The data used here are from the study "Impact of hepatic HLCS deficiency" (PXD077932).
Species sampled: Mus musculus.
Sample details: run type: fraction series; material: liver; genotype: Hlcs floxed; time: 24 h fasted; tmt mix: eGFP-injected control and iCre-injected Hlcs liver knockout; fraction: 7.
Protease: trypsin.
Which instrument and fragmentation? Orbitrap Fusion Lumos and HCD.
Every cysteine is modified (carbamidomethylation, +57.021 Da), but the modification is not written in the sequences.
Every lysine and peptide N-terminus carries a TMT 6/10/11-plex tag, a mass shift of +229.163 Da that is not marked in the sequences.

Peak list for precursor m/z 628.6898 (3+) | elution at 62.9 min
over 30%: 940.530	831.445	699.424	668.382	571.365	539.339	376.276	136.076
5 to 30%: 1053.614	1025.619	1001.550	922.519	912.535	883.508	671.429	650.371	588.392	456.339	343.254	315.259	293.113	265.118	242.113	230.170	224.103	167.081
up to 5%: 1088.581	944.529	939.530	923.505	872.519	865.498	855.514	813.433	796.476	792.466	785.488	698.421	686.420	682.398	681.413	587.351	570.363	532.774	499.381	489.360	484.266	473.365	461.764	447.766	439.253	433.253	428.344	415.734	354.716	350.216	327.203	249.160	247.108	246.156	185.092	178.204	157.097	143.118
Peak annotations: y1 +K at 376.276; y2 +Y at 539.339; y3 +E at 668.382; y4 +Y at 831.445; y5 +L at 944.529; y6 +G at 1001.550; y7 +S at 1088.581; b1 +L at 343.254; b2 +L at 456.339; b3 +D at 571.365; b4 +Q at 699.424; b5 +P at 796.476; b6 +S at 883.508; b7 +G at 940.530; b8 +L at 1053.614; y3-H2O at 650.371; y4-H2O at 813.433; b4-H2O at 681.413; b4-NH3 at 682.398; b6-H2O at 865.498; b7-H2O at 922.519; b7-NH3 at 923.505; a1 at 315.259; a2 at 428.344; a4 at 671.429; a6 at 855.514; a7 at 912.535; a8 at 1025.619; int PS-CO at 157.097; int PS-H2O at 167.081; int PS at 185.092; int PSG-H2O at 224.103; int PSG at 242.113; int YE-CO at 265.118; int YE at 293.113; imm. Y at 136.076; whole tag at 230.170
Ranked matches: {"LLDQPSGLYEYK": "99%"}
Calculated mass: 1883.0446 Da
Precursor mass error: +1.6 ppm
Protein match: Phosphatidylcholine transfer protein (Pctp, P53808)
Position in protein: 44-55
Species: Mus musculus
Observed mass: 1883.048 Da